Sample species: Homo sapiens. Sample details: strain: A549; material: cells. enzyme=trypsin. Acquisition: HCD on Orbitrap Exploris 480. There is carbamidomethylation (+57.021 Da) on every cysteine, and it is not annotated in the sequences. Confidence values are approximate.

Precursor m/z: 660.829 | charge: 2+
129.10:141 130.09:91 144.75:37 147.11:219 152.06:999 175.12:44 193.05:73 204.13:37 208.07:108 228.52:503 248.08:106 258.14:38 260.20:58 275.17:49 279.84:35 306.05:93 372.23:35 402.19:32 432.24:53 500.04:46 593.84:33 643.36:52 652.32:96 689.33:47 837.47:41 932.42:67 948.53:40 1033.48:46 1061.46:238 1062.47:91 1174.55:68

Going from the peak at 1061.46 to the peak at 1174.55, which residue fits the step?
The residue matching the gap of 113.09 is leucine or isoleucine (L/I), residue mass 113.08.

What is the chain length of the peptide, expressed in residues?
Number of residues: 10.

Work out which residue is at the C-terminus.
Lysine, symbol K.

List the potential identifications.
RFQQENEELK
Conf.: 99%

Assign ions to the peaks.
m/z 147.11: y1
m/z 260.20: y2
m/z 432.24: b3
m/z 689.33: b5
m/z 402.19: b6^2
m/z 932.42: b7
m/z 1061.46: b8
m/z 1174.55: b9
m/z 129.10: y1-18
m/z 130.09: y1-17
m/z 1033.48: a8
m/z 652.32: parent-17^2

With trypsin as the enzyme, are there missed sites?
1 missed: after R1.

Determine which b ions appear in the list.
b3, b5, b6, b7, b8 and b9.

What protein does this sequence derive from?
Microtubule-associated tumor suppressor 1 (MTUS1, Q9ULD2), residues 1180 to 1189.

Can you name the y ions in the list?
y1 and y2.